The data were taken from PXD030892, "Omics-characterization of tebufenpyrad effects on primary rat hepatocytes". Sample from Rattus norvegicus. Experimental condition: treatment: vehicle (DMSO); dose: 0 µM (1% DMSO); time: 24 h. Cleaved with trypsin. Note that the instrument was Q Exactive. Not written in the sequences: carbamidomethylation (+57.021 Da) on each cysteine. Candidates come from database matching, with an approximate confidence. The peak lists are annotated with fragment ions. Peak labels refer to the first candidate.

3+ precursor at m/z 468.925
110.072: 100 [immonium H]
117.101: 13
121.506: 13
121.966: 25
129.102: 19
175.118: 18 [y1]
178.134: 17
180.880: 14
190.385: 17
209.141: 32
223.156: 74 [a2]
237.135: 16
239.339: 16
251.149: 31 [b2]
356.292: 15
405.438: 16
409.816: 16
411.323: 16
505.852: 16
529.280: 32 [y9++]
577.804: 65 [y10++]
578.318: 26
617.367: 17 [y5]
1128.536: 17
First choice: HLPPDDLSQVKR [90%]
Mods: none
Formula: C61H101N19O19
Matched intensity: 53%
Bonds covered: 4 of 11
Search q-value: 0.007
Source protein: Beta-ureidopropionase (Upb1, Q03248)
Protein positions: 16-27